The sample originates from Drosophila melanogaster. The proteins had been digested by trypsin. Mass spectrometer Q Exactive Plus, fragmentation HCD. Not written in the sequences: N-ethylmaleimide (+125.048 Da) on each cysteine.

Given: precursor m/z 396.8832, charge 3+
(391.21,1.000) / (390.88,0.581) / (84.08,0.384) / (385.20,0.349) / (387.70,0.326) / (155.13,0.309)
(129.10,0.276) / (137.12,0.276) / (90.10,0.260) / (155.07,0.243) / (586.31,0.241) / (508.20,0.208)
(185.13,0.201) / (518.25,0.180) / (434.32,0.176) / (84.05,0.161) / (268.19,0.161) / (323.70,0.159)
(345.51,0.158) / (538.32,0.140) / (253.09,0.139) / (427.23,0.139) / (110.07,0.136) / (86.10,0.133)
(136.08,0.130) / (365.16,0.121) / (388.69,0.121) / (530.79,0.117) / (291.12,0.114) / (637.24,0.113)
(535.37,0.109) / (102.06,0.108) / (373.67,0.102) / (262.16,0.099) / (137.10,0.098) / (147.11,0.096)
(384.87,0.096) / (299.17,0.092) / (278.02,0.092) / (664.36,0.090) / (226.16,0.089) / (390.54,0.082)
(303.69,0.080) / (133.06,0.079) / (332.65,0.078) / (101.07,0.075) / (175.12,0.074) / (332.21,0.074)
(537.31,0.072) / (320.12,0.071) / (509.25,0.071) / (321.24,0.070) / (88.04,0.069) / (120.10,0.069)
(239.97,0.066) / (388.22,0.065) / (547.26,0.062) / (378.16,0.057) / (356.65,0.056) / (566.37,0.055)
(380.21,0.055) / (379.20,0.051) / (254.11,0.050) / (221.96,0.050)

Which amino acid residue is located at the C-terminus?
It is lysine (K).

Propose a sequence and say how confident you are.
1) QDR(+10)DETLR(+10)K(+8) (0.99)

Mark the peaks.
imm(E-H2O) 84.05
imm(L/I) 86.10
imm(D) 88.04
a1 101.07
imm(E) 102.06
y1-H2O 137.12
y1 155.13
b4-H2O²⁺ 254.11
y4²⁺ 268.19
y2 321.24
y5-H2O²⁺ 323.70
precursor-H2O³⁺ 390.88
precursor-NH3³⁺ 391.21
y3 434.32
b4-NH3 508.20
b8-NH3²⁺ 509.25
y8²⁺ 530.79
y4 535.37
b5-NH3 637.24

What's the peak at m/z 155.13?
m/z 155.13 is y1: the last residue (K), charge 1+.